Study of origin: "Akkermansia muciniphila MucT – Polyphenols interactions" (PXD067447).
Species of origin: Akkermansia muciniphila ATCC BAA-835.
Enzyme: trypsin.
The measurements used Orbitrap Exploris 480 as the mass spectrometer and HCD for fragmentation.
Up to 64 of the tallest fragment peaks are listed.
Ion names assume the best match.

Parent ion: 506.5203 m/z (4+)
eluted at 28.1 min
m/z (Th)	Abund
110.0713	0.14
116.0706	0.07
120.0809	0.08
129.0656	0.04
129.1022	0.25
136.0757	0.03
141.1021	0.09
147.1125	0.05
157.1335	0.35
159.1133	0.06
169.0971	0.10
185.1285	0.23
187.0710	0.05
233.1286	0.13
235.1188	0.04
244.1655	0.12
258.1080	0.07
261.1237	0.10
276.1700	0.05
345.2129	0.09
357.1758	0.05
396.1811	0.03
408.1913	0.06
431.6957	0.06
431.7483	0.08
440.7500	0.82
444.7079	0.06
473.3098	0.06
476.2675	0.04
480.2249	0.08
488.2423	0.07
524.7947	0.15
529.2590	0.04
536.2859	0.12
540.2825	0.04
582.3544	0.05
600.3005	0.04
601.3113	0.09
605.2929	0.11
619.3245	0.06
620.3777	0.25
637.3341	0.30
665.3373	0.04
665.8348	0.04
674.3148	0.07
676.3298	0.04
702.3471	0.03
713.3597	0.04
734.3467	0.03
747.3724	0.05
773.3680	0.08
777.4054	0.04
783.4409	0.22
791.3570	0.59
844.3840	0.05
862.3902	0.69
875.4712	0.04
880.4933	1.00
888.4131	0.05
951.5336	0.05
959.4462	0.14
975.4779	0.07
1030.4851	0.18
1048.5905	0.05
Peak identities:
  147.1125 y1
  244.1655 y2
  345.2129 y3
  473.3098 y4
  620.3777 y5
  783.4409 y6
  880.4933 y7
  440.7500 y7 2+
  951.5336 y8
  476.2675 y8 2+
  1048.5905 y9
  524.7947 y9 2+
  713.3597 y12 2+
  777.4054 y13 2+
  637.3341 y17 3+
  185.1285 b2
  975.4779 b9
  488.2423 b9 2+
  702.3471 b13 2+
  129.1022 y1-H2O
  431.7483 y7-H2O 2+
  157.1335 a2
  129.0656 int. AG
  141.1021 int. PA-CO
  169.0971 int. PA
  187.0710 int. GE
  233.1286 int. PY-CO
  258.1080 int. AGE
  261.1237 int. PY
  276.1700 int. FK
  357.1758 int. AGEV
  408.1913 int. PYF
  536.2859 int. PYFK
  540.2825 int. YFKT
  120.0809 immonium F
  136.0757 immonium Y
Possible identities:
1. IAGEVKDFDPAPYFKTPK (confidence 99%)
PTMs: none; Elemental formula: C96H143N21O27; Precursor mass error: +2.9 ppm; Bond coverage: 13 of 17; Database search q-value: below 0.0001; Protein match: 3-oxoacyl-[acyl-carrier-protein] synthase 2 (Amuc_1327, B2UKM8); Observed mass: 2022.052 Da